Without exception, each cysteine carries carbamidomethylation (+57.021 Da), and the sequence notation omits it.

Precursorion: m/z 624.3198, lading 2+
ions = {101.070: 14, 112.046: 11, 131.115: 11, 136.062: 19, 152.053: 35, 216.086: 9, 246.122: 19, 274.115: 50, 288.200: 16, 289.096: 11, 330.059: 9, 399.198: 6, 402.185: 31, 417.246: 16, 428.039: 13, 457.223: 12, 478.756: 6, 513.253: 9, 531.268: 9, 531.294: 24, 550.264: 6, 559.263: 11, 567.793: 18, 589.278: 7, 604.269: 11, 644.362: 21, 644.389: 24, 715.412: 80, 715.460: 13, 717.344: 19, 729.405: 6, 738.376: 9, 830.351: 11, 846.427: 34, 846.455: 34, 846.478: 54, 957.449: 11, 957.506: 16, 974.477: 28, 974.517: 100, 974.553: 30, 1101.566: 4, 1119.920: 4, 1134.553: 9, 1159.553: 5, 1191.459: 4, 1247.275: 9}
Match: LCQMAINELR
Conf.: very strong
Mods: only the fixed ones | Chemical formula: C51H90N16O16S2 | Theoretical neutral mass: 1246.6162 Da | Precursor error: +7.1 ppm | Bonds covered: 8 of 9 | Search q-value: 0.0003 | Organism: Escherichia coli | Measured neutral mass: 1246.625 Da | Residues the ladder does not order: L9-R10
Fragment matches: Imm-Q at 101.070; a2 at 246.122; y2 at 288.200; int(CQ) at 289.096; b3 at 402.185; y3 at 417.246; y8-H2O^2+ at 478.756; y4 at 531.294; y9-NH3^2+ at 559.263; b5 at 604.269; y5 at 644.362; y6 at 715.412; b6 at 717.344; y7 at 846.455; y8-NH3 at 957.506; y8 at 974.517; y9 at 1134.553

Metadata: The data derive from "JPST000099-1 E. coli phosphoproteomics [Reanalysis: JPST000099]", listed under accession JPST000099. The origin of the sample is Escherichia coli. Protein digestion was performed with trypsin. Source instrument: TripleTOF 5600.